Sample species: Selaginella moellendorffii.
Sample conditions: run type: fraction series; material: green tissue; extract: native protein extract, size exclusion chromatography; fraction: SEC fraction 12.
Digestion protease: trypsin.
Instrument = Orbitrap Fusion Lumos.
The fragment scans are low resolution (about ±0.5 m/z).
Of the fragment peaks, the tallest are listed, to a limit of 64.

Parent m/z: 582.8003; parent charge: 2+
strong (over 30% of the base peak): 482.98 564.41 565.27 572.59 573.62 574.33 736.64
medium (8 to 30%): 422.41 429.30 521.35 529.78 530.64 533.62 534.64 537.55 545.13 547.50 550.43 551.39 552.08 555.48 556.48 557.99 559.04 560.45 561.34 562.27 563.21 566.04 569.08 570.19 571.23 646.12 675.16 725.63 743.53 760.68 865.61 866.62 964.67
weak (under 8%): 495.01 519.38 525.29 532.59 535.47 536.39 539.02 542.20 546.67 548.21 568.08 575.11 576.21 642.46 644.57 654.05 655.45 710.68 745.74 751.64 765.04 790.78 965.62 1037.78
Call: SIVESQVM[Oxidation]QK - confident
PTMs: oxidation on M8; Elemental formula: C48H85N13O18S; Theoretical neutral mass: 1163.5856 Da; Share of listed intensity explained: 28%; Cleavages seen: 5 of 9; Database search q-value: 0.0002
Ions assigned: y3 (422.41); b4 (429.30); y8 2+ (482.98); y4 (521.35); prec-H2O 2+ (573.62); b6 (644.57); b7-H2O (725.63); y6 (736.64); b7 (743.53); y7 (865.61); y7 M+1 (866.62); y8 (964.67); y8 M+1 (965.62)